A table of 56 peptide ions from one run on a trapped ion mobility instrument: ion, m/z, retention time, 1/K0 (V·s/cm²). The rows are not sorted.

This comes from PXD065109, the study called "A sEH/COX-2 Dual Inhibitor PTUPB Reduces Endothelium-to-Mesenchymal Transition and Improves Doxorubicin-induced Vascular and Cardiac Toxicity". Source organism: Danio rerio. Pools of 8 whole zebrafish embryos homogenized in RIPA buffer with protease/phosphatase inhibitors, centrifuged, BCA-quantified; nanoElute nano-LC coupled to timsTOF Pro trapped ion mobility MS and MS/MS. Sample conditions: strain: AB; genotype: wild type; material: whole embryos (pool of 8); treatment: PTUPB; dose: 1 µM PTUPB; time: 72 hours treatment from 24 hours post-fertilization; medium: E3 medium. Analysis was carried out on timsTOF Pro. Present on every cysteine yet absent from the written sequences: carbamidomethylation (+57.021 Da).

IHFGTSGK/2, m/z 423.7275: 21.8 min, 1/K0 0.752
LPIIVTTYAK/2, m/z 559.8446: 64.7 min, 1/K0 0.874
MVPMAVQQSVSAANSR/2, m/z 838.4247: 52.6 min, 1/K0 1.024
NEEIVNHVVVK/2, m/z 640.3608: 27.8 min, 1/K0 0.924
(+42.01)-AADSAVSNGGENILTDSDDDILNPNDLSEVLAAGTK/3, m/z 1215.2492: 65.5 min, 1/K0 1.215
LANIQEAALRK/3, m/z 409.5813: 28.1 min, 1/K0 0.718
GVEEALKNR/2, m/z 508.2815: 22.4 min, 1/K0 0.827
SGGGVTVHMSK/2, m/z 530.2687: 21.1 min, 1/K0 0.849
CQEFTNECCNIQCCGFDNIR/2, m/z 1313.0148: 51.4 min, 1/K0 1.250
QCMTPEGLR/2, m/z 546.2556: 26.9 min, 1/K0 0.820
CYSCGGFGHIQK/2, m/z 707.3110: 25.8 min, 1/K0 0.965
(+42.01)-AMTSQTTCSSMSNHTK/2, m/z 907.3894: 23.8 min, 1/K0 1.087
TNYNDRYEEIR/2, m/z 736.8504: 24.4 min, 1/K0 0.988
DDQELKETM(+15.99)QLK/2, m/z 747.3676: 25.0 min, 1/K0 1.027
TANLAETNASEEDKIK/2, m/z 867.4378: 25.1 min, 1/K0 1.117
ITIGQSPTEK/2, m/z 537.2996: 25.4 min, 1/K0 0.837
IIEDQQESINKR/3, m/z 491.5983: 21.9 min, 1/K0 0.766
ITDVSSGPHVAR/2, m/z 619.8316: 22.3 min, 1/K0 0.917
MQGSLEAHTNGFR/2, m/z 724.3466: 26.5 min, 1/K0 0.986
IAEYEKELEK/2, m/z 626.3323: 25.8 min, 1/K0 0.921
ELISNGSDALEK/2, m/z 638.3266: 47.7 min, 1/K0 0.904
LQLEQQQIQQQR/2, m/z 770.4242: 43.4 min, 1/K0 0.969
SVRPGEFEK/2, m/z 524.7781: 21.8 min, 1/K0 0.818
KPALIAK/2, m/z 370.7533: 20.1 min, 1/K0 0.736
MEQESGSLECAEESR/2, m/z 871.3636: 24.6 min, 1/K0 1.003
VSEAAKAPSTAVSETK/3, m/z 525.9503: 21.8 min, 1/K0 0.752
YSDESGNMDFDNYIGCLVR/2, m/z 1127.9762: 66.4 min, 1/K0 1.172
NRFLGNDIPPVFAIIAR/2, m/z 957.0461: 68.6 min, 1/K0 1.115
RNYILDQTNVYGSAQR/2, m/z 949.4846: 64.5 min, 1/K0 1.088
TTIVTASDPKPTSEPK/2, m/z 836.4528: 24.9 min, 1/K0 1.078
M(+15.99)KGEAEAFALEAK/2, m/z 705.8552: 29.9 min, 1/K0 0.948
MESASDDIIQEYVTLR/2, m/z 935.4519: 66.3 min, 1/K0 1.088
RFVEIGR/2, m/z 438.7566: 26.0 min, 1/K0 0.781
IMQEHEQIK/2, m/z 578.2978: 20.5 min, 1/K0 0.886
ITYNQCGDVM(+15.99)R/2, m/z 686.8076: 23.2 min, 1/K0 0.928
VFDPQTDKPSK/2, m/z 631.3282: 22.0 min, 1/K0 0.907
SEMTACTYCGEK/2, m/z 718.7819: 23.2 min, 1/K0 0.939
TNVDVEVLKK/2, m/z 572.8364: 28.4 min, 1/K0 0.865
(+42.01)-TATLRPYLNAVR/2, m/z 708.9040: 62.7 min, 1/K0 0.995
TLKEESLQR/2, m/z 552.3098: 20.9 min, 1/K0 0.857
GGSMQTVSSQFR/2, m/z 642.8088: 28.6 min, 1/K0 0.892
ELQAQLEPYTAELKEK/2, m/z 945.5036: 67.5 min, 1/K0 1.131
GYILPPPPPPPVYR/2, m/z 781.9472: 66.6 min, 1/K0 1.006
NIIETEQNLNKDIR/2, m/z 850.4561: 64.7 min, 1/K0 1.092
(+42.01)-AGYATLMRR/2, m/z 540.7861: 57.9 min, 1/K0 0.852
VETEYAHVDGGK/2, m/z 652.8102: 21.6 min, 1/K0 0.909
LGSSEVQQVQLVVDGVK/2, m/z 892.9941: 60.8 min, 1/K0 1.082
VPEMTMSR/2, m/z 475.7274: 26.5 min, 1/K0 0.790
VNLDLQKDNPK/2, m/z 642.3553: 26.5 min, 1/K0 0.964
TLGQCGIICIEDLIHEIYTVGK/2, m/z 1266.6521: 68.9 min, 1/K0 1.427
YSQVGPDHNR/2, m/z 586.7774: 17.5 min, 1/K0 0.848
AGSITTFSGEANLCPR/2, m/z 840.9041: 54.3 min, 1/K0 1.034
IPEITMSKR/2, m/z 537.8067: 28.5 min, 1/K0 0.855
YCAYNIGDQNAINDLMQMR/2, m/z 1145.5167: 66.6 min, 1/K0 1.218
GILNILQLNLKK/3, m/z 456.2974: 68.5 min, 1/K0 0.750
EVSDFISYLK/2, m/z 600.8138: 67.0 min, 1/K0 0.888